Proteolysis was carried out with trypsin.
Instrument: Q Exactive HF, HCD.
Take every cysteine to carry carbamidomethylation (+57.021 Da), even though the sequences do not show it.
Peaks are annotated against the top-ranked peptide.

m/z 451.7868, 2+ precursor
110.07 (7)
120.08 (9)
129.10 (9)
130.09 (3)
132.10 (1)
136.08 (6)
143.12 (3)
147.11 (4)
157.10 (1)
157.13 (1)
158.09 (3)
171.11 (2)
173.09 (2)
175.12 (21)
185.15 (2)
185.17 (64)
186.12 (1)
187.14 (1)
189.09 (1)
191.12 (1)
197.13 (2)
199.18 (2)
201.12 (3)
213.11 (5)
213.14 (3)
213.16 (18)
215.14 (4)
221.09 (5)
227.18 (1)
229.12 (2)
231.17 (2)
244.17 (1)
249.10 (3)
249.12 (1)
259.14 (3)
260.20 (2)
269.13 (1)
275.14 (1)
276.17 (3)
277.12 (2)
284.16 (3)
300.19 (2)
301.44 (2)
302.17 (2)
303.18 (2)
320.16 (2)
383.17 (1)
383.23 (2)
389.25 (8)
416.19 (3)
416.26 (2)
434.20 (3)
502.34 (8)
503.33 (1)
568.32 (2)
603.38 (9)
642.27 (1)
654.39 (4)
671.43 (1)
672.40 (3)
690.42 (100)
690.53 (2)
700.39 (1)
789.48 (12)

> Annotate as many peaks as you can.
175.12: y1 +R, 276.17: y2 +T, 389.25: y3 +I, 502.34: y4 +L, 603.38: y5 +T, 690.42: y6 +S, 789.48: y7 +V, 213.16: b2 +LV, 300.19: b3 +S, 158.09: y1-NH3, 259.14: y2-NH3, 672.40: y6-H2O, 383.23: b4-H2O, 185.17: a2, 187.14: internal TL-CO, 189.09: internal ST, 197.13: internal TL-H2O, 199.18: internal LI-CO, 215.14: internal TL, 227.18: internal LI, 284.16: internal STL-H2O, 302.17: internal STL

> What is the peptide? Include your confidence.
LVSTLITR 90%